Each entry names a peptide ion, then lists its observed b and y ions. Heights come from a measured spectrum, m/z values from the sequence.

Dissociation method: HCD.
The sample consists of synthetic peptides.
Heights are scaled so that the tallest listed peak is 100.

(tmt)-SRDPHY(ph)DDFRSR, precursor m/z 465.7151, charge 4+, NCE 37
175.119 4 y1
209.630 2 y3 2+
237.155 4 b2 2+
262.151 9 y2
283.164 100 y4 2+
294.669 25 b3 2+
340.677 5 y5 2+
392.492 1 y8 3+
394.171 2 b7 3+
411.725 7 b5 2+
424.843 4 y9 3+
473.303 2 b2
519.706 3 y7 2+
533.239 2 b6 2+
565.320 1 y4
588.235 5 y8 2+
588.330 7 b3
590.753 9 b7 2+
636.761 5 y9 2+
648.266 18 b8 2+
1038.404 1 y7

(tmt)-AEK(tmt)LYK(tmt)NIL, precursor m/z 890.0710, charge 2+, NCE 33
301.207 16 b1
430.250 13 b2
532.331 2 b5 2+
675.450 20 y7 2+
710.960 39 b6 2+
716.487 11 y4
739.971 10 y8 2+
767.982 99 b7 2+
787.508 15 b3
824.524 100 b8 2+
879.550 17 y5
900.592 13 b4
992.634 10 y6
1063.655 10 b5
1349.892 5 y7
1478.935 7 y8

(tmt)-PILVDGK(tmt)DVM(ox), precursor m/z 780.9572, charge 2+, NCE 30
440.307 25 b2
553.391 22 b3
591.387 10 b7 2+
648.900 100 b8 2+
652.460 14 b4
698.434 48 b9 2+
767.486 51 b5
794.428 29 y5
909.455 10 y6
1008.523 11 y7
1121.607 9 y8

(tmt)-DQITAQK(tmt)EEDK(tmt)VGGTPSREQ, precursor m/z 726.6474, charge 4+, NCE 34
147.076 16 y1
276.119 3 y2
345.197 62 b1
432.220 3 y3
473.256 33 b2
519.252 1 y4
586.340 18 b3
616.305 21 y5
622.374 16 b7 2+
644.365 100 y10 2+
658.709 22 b11 3+
673.369 8 y14 3+
686.895 14 b8 2+
687.387 19 b4
691.731 22 b12 3+
701.878 15 y11 2+
710.739 8 b13 3+
717.353 4 y6
729.746 11 b14 3+
739.734 5 y16 3+
751.417 11 b9 2+
758.425 8 b5
763.428 22 b15 3+
766.399 10 y12 2+
773.417 10 y17 3+
774.374 5 y7
808.930 56 b10 2+
811.111 5 y18 3+
824.790 8 b17 3+
830.921 4 y13 2+
831.396 26 y8
853.797 8 y19 3+
886.483 8 b6
930.464 7 y9
987.559 3 b11 2+
1009.550 1 y14 2+
1109.097 1 y16 2+
1159.621 3 y17 2+

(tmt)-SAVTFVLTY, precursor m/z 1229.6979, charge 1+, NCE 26
317.202 2 b1
388.239 5 b2
487.308 21 b3
588.355 22 b4
735.424 49 b5
834.492 100 b6
947.576 86 b7
1048.624 53 b8

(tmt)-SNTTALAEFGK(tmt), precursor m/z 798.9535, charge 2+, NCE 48
317.202 79 b1
376.276 33 y1
431.245 69 b2
433.297 51 y2
532.293 72 b3
580.366 38 y3
633.341 100 b4
704.378 98 b5
709.408 18 y4
780.445 22 y5
817.462 50 b6
888.499 21 b7
893.529 8 y6
1017.541 7 b8

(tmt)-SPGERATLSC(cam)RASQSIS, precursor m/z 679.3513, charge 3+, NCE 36
106.050 13 y1
219.134 26 y2
317.202 92 b1
378.714 90 b5 2+
414.232 15 b6 2+
464.756 15 b7 2+
471.276 15 b3
521.298 23 b8 2+
564.814 33 b9 2+
600.319 62 b4
644.829 23 b10 2+
718.867 77 y13 2+
748.395 10 y7
801.915 10 b13 2+
860.426 100 y16 2+
865.944 13 b14 2+
909.460 18 b15 2+
995.457 31 y9
1108.542 15 y10
1209.589 23 y11
1280.626 15 y12

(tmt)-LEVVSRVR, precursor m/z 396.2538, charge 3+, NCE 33
175.119 62 y1
215.648 3 y3 2+
259.164 9 y4 2+
274.187 18 y2
308.698 9 y5 2+
343.254 32 b1
358.232 87 y6 2+
422.754 23 y7 2+
430.288 2 y3
457.287 44 b6 2+
472.297 100 b2
506.821 10 b7 2+
517.320 21 y4
571.365 51 b3
616.389 5 y5
670.434 5 b4
715.457 2 y6
757.466 2 b5
844.500 3 y7

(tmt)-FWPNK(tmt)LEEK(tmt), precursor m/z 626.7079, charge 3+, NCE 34
376.276 13 y1
377.239 42 b1
505.318 15 y2
552.855 8 y5 2+
563.318 32 b2
566.339 16 b5 2+
609.877 6 y6 2+
622.881 13 b6 2+
634.361 12 y3
658.403 100 y7 2+
687.403 13 b7 2+
747.445 8 y4
751.443 45 y8 2+
774.414 2 b4
1315.799 1 y7